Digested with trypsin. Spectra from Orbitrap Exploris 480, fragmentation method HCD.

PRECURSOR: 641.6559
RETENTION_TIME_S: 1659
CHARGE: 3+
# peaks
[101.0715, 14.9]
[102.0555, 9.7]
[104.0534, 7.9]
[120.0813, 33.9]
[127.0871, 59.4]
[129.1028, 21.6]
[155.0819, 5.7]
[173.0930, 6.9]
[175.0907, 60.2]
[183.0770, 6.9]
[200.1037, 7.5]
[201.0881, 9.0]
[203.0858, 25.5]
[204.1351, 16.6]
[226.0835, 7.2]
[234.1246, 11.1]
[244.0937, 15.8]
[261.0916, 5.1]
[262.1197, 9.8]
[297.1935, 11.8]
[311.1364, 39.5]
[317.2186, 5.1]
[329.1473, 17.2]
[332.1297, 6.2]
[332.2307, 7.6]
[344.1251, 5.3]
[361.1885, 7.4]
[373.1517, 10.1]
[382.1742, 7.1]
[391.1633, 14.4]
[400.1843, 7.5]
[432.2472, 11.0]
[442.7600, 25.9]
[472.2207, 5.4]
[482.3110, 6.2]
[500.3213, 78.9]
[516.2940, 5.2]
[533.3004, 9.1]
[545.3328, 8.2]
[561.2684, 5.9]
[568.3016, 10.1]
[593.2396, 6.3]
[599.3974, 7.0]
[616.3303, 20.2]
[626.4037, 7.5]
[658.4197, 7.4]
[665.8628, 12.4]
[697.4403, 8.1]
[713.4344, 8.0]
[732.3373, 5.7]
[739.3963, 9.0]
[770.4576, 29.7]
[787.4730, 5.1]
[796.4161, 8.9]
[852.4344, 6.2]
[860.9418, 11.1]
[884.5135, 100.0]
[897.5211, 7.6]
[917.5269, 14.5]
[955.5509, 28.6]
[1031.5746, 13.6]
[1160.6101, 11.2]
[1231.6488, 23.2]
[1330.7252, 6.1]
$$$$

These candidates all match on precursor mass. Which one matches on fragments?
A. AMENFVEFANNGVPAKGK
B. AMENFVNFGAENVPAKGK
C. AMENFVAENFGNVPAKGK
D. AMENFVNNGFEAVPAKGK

Option C: AMENFVAENFGNVPAKGK.

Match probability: 0.99
Annotation: y(5) 500.3213, a(2) 175.0907, imm F 120.0813, y(8) 770.4576, b(2) 203.0858, y(12) 1231.6488, y(1)-H2O 129.1028, y(12) 2+ 616.3303, y(2) 204.1351, int. EN 244.0937, y(9) 917.5269, int. ENF 391.1633, y(10) 1031.5746, y(13) 2+ 665.8628, int. PAK 297.1935, y(11) 1160.6101, y(16) 2+ 860.9418, int. NF-CO 234.1246, int. ENF-H2O 373.1517, int. NF 262.1197, imm E 102.0555, y(14) 2+ 739.3963, int. AE 201.0881, y(15) 2+ 796.4161, y(7) 713.4344, imm M 104.0534, y(3) 332.2307, int. NFV 361.1885, int. EN-H2O 226.0835, y(6) 599.3974, int. AE-CO 173.0930, int. AE-H2O 183.0770, b(5) 593.2396, b(3) 332.1297, y(16)-NH3 2+ 852.4344, y(13) 1330.7252, y(10) 2+ 516.2940, int. ME 261.0916